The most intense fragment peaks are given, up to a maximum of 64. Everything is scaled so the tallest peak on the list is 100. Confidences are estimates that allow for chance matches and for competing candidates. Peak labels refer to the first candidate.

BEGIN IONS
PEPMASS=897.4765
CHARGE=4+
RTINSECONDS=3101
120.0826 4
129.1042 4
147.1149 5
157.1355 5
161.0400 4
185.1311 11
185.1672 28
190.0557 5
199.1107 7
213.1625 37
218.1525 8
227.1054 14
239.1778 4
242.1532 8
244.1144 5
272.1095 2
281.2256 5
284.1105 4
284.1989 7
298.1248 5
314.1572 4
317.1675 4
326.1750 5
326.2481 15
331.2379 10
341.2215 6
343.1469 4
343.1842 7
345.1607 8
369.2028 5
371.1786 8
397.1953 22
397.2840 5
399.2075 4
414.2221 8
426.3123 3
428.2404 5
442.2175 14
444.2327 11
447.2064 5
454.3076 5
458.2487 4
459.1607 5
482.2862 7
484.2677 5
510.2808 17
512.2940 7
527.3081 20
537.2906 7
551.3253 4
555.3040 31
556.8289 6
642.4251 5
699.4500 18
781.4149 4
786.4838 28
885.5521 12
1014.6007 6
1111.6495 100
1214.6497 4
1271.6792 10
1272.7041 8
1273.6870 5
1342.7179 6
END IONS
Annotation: 129.10 is y1-H2O; 147.11 is y1; 218.15 is y2; 242.15 is internal-LAG; 284.20 is internal-VLA; 326.18 is internal-PEV; 326.25 is internal-IVL; 331.24 is y3; 341.22 is y7-H2O²⁺; 397.28 is internal-IVLA; 426.31 is y4-H2O; 642.43 is y6; 699.45 is y7; 786.48 is y8; 885.55 is y9; 1014.60 is y10; 1111.65 is y11; 1271.68 is y12
Potential peptides:
1. GTPVLSVVDM[+15.9949]HTGGEPLRIVLAGC[+57.0215]PEVSGPTLLAK | fairly confident
Modifications: oxidation on M10 and carbamidomethylation on C24 | Calculated monoisotopic mass: 3585.8899 Da | Bond coverage: 10 of 34 | Protein match: Trans-3-hydroxy-L-proline dehydratase (L3HYPDH, Q96EM0) | Observed mass: 3585.877 Da | Residues the ladder does not order: G1-G23, P30-L32

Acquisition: Organism: Homo sapiens. Dissociation method: HCD.